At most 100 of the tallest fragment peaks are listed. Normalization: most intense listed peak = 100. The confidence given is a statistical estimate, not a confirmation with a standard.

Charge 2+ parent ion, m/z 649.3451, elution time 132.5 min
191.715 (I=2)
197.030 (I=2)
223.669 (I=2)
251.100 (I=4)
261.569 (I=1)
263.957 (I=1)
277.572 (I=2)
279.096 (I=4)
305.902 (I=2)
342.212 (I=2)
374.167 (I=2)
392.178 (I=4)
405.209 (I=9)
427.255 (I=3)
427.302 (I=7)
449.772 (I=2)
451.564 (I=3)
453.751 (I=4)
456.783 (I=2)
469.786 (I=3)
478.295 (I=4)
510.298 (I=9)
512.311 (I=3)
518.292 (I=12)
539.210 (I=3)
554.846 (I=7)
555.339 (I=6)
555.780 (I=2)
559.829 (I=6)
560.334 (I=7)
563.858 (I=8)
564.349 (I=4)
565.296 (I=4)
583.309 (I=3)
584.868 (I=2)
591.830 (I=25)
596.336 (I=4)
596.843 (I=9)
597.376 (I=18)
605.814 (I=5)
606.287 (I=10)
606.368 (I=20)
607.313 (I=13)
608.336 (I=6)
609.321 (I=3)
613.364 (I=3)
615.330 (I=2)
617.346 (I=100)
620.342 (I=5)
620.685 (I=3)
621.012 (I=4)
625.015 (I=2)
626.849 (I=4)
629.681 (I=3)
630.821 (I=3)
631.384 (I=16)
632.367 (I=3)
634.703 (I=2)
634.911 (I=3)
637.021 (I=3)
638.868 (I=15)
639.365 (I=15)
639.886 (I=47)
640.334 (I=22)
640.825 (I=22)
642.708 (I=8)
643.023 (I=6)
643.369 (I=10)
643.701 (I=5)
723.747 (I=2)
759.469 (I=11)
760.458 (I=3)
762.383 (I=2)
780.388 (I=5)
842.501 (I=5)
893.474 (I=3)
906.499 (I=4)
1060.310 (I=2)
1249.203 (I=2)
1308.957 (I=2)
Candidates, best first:
- DYLM(+15.99)KILTER (0.99)
Modified residues: oxidation on M4
Mass error: +0.7 ppm
Explained intensity: 48%
What each peak is: 251.100 a(2), 279.096 b(2), 374.167 b(3)-H2O, 392.178 b(3), 405.209 y(3), 453.751 y(7)^2, 478.295 y(8)-CH4SO^2, 510.298 y(8)^2, 518.292 y(4), 539.210 b(4), 559.829 y(9)-CH4SO^2, 560.334 y(9)-CH4SO^2 isotope, 583.309 y(9)-NH3^2, 591.830 y(9)^2, 613.364 y(5)-H2O, 617.346 precursor-CH4SO^2, 631.384 y(5), 640.334 precursor-H2O^2, 640.825 precursor-NH3^2, 759.469 y(6), 762.383 b(6)-H2O, 780.388 b(6), 842.501 y(7)-CH4SO, 893.474 b(7), 906.499 y(7)

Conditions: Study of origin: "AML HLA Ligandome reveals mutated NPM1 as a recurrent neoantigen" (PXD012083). Species of origin: Homo sapiens. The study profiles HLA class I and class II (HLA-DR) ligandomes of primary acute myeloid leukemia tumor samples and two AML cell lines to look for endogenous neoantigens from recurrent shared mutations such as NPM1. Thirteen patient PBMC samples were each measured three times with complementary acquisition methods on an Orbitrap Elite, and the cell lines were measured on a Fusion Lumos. These peptides were analyzed without prior protease digestion. Frag. method: CID.